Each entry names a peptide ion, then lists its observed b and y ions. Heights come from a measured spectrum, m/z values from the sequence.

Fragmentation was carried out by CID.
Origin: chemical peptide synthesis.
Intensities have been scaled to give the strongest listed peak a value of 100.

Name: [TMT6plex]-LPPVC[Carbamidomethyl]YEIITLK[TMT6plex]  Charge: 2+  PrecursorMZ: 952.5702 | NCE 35
> mz:343.254 ab:11 [b1]
> mz:376.276 ab:6 [y1]
> mz:489.360 ab:3 [y2]
> mz:590.407 ab:7 [y3]
> mz:636.428 ab:2 [b4]
> mz:703.492 ab:5 [y4]
> mz:732.920 ab:4 [y10++]
> mz:781.447 ab:100 [y11++]
> mz:796.459 ab:3 [b5]
> mz:816.576 ab:5 [y5]
> mz:1088.565 ab:3 [b7]
> mz:1108.682 ab:2 [y7]
> mz:1201.649 ab:2 [b8]
> mz:1268.712 ab:3 [y8]
> mz:1314.733 ab:3 [b9]
> mz:1415.781 ab:1 [b10]
> mz:1464.833 ab:2 [y10]
> mz:1528.865 ab:1 [b11]
> mz:1561.886 ab:29 [y11]

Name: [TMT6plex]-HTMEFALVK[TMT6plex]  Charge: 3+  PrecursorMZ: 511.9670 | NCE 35
> mz:294.718 ab:4 [y3++]
> mz:330.236 ab:1 [y4++]
> mz:364.684 ab:4 [b4++]
> mz:376.276 ab:63 [y1]
> mz:403.771 ab:2 [y5++]
> mz:438.218 ab:32 [b5++]
> mz:468.277 ab:2 [b2]
> mz:473.736 ab:100 [b6++]
> mz:475.344 ab:70 [y2]
> mz:530.278 ab:70 [b7++]
> mz:579.813 ab:76 [b8++]
> mz:588.428 ab:23 [y3]
> mz:599.317 ab:2 [b3]
> mz:659.465 ab:5 [y4]
> mz:728.360 ab:3 [b4]
> mz:875.428 ab:2 [b5]
> mz:946.465 ab:7 [b6]
> mz:1059.549 ab:1 [b7]

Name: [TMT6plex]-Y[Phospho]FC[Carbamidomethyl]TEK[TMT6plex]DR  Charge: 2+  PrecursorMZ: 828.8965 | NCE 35
> mz:473.200 ab:1 [b1]
> mz:647.404 ab:2 [y3]
> mz:741.841 ab:5 [b7++]
> mz:780.299 ab:100 [b3]
> mz:1010.389 ab:2 [b5]
> mz:1184.593 ab:1 [y7]
> mz:1482.674 ab:5 [b7]

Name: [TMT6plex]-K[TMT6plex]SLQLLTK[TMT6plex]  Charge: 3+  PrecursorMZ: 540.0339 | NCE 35
> mz:294.218 ab:3 [b1++]
> mz:337.734 ab:13 [b2++]
> mz:376.276 ab:19 [y1]
> mz:394.276 ab:26 [b3++]
> mz:458.305 ab:100 [b4++]
> mz:472.821 ab:1 [y6++]
> mz:477.323 ab:51 [y2]
> mz:514.847 ab:60 [b5++]
> mz:571.389 ab:38 [b6++]
> mz:587.428 ab:3 [b1]
> mz:590.407 ab:38 [y3]
> mz:621.913 ab:12 [b7++]
> mz:674.460 ab:2 [b2]
> mz:703.492 ab:25 [y4]
> mz:787.544 ab:4 [b3]
> mz:831.550 ab:12 [y5]
> mz:915.603 ab:3 [b4]
> mz:944.634 ab:2 [y6]
> mz:1028.687 ab:2 [b5]
> mz:1031.666 ab:2 [y7]
> mz:1141.771 ab:2 [b6]

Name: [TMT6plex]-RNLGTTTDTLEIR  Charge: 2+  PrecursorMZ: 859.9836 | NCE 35
> mz:288.203 ab:27 [y2]
> mz:386.271 ab:6 [b1]
> mz:500.314 ab:3 [b2]
> mz:530.330 ab:3 [y4]
> mz:544.799 ab:12 [b8++]
> mz:595.322 ab:3 [b9++]
> mz:613.398 ab:8 [b3]
> mz:631.377 ab:100 [y5]
> mz:651.864 ab:3 [b10++]
> mz:670.420 ab:2 [b4]
> mz:716.386 ab:27 [b11++]
> mz:746.404 ab:2 [y6]
> mz:772.928 ab:11 [b12++]
> mz:847.452 ab:2 [y7]
> mz:948.500 ab:2 [y8]
> mz:973.563 ab:2 [b7]
> mz:1088.590 ab:95 [b8]
> mz:1106.569 ab:4 [y10]
> mz:1189.637 ab:2 [b9]
> mz:1219.653 ab:4 [y11]
> mz:1302.721 ab:2 [b10]
> mz:1333.696 ab:9 [y12]
> mz:1431.764 ab:31 [b11]
> mz:1544.848 ab:10 [b12]